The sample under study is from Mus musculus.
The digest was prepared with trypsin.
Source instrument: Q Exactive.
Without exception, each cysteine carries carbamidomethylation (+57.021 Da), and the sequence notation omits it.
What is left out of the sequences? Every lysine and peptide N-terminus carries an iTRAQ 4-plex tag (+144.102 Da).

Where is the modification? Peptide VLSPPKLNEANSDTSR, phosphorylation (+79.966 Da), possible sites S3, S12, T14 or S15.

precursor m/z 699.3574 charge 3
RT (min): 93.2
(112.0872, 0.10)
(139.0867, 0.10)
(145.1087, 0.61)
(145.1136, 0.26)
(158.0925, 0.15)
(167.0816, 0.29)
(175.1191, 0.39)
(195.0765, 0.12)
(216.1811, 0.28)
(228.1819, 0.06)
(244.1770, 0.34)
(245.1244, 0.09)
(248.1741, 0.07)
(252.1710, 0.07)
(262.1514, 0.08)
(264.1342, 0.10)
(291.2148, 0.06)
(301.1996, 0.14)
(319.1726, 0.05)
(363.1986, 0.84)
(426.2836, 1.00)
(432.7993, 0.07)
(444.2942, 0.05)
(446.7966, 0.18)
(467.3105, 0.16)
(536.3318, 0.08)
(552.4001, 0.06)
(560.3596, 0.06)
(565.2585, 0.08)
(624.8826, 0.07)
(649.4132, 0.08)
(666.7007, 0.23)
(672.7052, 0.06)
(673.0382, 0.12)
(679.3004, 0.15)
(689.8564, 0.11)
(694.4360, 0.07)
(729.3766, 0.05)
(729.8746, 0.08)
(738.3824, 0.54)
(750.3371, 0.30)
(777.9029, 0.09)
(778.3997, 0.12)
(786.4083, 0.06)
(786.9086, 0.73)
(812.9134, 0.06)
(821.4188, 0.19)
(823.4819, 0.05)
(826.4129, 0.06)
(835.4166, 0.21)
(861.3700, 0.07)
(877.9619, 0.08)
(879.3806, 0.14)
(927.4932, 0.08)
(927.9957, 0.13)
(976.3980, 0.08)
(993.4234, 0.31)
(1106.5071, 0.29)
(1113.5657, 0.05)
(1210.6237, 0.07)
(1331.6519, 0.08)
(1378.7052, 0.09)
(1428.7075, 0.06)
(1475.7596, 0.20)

A fit to y12^2+ at 738.3824, y13^2+ at 786.9086 and y9 at 993.4234 is obtained with S3 and not with S12. Evidence: y3 at 363.1986, y12^2+ at 738.3824 and y13^2+ at 786.9086. Fits S3. Does not fit T14. A modification at S3 accounts for y3 at 363.1986, y12^2+ at 738.3824 and y13^2+ at 786.9086, whereas one at S15 does not. VLS[Phospho]PPKLNEANSDTSR, with S3 as the site.

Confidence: very high
Fragment annotation: {"imm. R-NH3": 112.0872, "cleaved tag": 145.1087, "y1-NH3": 158.0925, "y1": 175.1191, "a1": 216.1811, "b1": 244.1770, "y2-NH3": 245.1244, "y2": 262.1514, "y3": 363.1986, "b3-H3PO4": 426.2836, "b6-H3PO4^2+": 446.7966, "int. PPK": 467.3105, "b8-H3PO4^2+": 560.3596, "y5": 565.2585, "b9-H3PO4^2+": 624.8826, "precursor-H3PO4^3+": 666.7007, "y6": 679.3004, "y11^2+": 689.8564, "int. PPKLN": 694.4360, "y12-H2O^2+": 729.3766, "y12-NH3^2+": 729.8746, "y12^2+": 738.3824, "y7": 750.3371, "y13-H2O^2+": 777.9029, "y13-NH3^2+": 778.3997, "y13^2+": 786.9086, "y14-H3PO4^2+": 821.4188, "int. PPKLNE": 823.4819, "y8-H2O": 861.3700, "y15-H3PO4^2+": 877.9619, "y8": 879.3806, "y9-NH3": 976.3980, "y9": 993.4234, "y10": 1106.5071, "y11": 1378.7052, "y12": 1475.7596}